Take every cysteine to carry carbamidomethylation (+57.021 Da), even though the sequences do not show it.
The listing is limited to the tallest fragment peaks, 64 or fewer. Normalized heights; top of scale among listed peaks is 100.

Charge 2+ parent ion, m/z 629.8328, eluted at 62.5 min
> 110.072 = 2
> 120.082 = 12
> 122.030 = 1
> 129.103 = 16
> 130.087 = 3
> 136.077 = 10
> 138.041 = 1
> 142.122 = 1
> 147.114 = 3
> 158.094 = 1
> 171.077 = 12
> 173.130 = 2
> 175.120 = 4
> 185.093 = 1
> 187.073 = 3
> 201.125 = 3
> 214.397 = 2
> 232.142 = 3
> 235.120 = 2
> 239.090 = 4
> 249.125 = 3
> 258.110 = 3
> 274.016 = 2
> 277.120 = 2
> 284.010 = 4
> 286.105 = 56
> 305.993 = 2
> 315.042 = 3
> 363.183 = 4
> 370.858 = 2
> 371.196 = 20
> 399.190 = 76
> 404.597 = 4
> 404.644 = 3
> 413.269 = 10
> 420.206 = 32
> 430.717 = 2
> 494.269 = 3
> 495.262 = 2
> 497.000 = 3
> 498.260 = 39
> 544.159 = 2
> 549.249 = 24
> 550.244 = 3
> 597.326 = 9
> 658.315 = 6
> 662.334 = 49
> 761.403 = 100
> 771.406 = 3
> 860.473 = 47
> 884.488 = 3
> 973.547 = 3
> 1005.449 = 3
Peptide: [+42.0106]-GADLVVIEGMGR (99%)
Elemental formula: C53H91N15O18S | Protein's organism: Homo sapiens
Peak identities:
y1-NH3 158.09
b2 171.08
y1 175.12
int. AD 187.07
y2 232.14
a3 258.11
b3 286.11
y3 363.18
a4 371.20
b4 399.19
y4 420.21
b5 498.26
y5 549.25
b6 597.33
y6 662.33
y7 761.40
y8 860.47
y9 973.55

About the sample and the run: The sample analysed here came from Homo sapiens. Proteins were subjected to digestion with trypsin. Peptide fragmentation: HCD.